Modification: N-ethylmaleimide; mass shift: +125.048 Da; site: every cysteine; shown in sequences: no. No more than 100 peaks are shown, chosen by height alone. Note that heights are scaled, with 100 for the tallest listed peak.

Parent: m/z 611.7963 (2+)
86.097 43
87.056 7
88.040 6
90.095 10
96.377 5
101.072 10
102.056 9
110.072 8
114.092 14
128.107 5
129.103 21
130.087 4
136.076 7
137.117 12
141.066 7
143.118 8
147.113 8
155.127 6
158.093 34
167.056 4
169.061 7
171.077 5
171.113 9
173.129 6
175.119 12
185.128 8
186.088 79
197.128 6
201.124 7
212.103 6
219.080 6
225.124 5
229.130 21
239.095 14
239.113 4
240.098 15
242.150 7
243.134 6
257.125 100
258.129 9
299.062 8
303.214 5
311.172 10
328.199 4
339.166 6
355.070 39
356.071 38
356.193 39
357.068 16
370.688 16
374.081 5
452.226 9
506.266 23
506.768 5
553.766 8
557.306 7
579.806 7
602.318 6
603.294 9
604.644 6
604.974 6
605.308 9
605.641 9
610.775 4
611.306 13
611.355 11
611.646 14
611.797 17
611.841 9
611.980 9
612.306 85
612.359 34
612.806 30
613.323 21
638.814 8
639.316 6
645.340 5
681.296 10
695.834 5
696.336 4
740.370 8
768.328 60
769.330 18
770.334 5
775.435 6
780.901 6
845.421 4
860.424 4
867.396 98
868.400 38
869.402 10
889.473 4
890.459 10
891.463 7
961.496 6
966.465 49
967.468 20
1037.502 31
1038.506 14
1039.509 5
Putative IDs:
- NAAVVSNDNYR - 0.99
Modified residues: none
Precursor error: +3.5 ppm
Source protein: RNase NYN domain-containing protein (CG13588, Q9W135)
Residues: 439-449
Stretches of unproven order: N1-A2, N7-D8, N9-Y10
Fragment assignments:
ion	m/z
a1+	87.056
imm. D	88.040
imm. Y	136.076
AV-CO internal	143.118
a2+	158.093
b2-NH3+	169.061
AV internal	171.113
y1+	175.119
b2+	186.088
a3+	229.130
b3-H2O+	239.113
b3-NH3+	240.098
AAV internal	242.150
b3+	257.125
b3+ isotope	258.129
a4+	328.199
b4-NH3+	339.166
b4+	356.193
y3+	452.226
precursor++	611.797
y5+	681.296
y6+	768.328
y6+ isotope	769.330
y6+ 2nd isotope	770.334
y7+	867.396
y7+ isotope	868.400
y7+ 2nd isotope	869.402
y8+	966.465
y8+ isotope	967.468
y9+	1037.502
y9+ isotope	1038.506
y9+ 2nd isotope	1039.509

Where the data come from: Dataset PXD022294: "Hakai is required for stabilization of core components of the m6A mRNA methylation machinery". The sample under study is from Drosophila melanogaster. The study asks how the E3 ubiquitin ligase Hakai contributes to the m6A mRNA methyltransferase complex in Drosophila S2R+ cells. Proteome analyses compared Hakai-depleted cells with lacZ dsRNA control cells using SILAC forward and reverse label swaps, and label-free proteomes were acquired for control knockdowns. Proteins were digested with trypsin. Fragmentation was carried out by HCD, with Q Exactive Plus as the instrument.